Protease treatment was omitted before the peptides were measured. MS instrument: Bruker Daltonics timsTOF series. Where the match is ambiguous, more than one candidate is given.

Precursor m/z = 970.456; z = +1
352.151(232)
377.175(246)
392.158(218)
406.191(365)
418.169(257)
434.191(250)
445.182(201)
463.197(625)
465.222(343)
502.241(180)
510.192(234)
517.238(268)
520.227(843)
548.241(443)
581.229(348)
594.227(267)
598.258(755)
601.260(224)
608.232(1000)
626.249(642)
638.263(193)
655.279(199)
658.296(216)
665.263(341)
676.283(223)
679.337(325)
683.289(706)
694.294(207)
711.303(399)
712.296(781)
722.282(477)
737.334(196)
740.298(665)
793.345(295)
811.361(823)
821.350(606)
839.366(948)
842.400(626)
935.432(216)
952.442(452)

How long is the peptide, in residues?
Its length is 11 residues.

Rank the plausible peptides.
GAYGGGYGGVL
Confidence: 0.99
Close rivals: none found

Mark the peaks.
internal YGGV at 377.175; b(6)-H2O at 445.182; b(6) at 463.197; a(7) at 598.258; b(7)-H2O at 608.232; b(7) at 626.249; a(8) at 655.279; b(8)-H2O at 665.263; y(8) at 679.337; b(8) at 683.289; a(9) at 712.296; b(9)-H2O at 722.282; b(9) at 740.298; a(10) at 811.361; b(10)-H2O at 821.350; b(10) at 839.366; y(9) at 842.400; precursor-H2O at 952.442